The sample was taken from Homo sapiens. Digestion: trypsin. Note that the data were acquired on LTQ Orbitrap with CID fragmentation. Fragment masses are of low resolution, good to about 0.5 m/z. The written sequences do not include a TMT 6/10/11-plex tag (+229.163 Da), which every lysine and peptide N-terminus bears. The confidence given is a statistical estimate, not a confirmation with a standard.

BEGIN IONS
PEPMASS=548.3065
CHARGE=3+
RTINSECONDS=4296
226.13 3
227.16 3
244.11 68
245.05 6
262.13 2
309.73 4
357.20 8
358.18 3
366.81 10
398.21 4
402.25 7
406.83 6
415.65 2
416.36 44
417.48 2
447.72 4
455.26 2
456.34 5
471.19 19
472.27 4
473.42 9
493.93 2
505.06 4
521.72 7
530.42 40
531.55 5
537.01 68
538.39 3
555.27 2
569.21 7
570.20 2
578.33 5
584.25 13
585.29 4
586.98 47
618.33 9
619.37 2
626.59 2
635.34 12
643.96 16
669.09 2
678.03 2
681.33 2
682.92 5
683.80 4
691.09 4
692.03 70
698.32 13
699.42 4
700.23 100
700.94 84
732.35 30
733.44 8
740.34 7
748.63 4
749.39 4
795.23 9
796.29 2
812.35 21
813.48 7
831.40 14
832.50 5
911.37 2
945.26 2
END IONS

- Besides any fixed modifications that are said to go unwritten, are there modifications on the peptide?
  None.

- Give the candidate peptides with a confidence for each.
  QIFNVNNLNLPQ, probability 0.99

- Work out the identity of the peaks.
  244.11 (y2); 357.20 (y3); 366.81 (b4^2+); 416.36 (b5^2+); 471.19 (y4); 472.27 (y4 isotope); 473.42 (b6^2+); 530.42 (b7^2+); 584.25 (y5); 585.29 (y5 isotope); 586.98 (b8^2+); 618.33 (b3); 619.37 (b3 isotope); 635.34 (b9-18^2+ or b9-17^2+); 643.96 (b9^2+); 681.33 (y6-17); 698.32 (y6); 699.42 (y6 isotope); 700.23 (b10^2+); 732.35 (b4); 733.44 (b4 isotope); 812.35 (y7); 831.40 (b5); 832.50 (b5 isotope); 911.37 (y8)

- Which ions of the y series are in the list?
  y2, y3, y4, y5, y6, y7 and y8.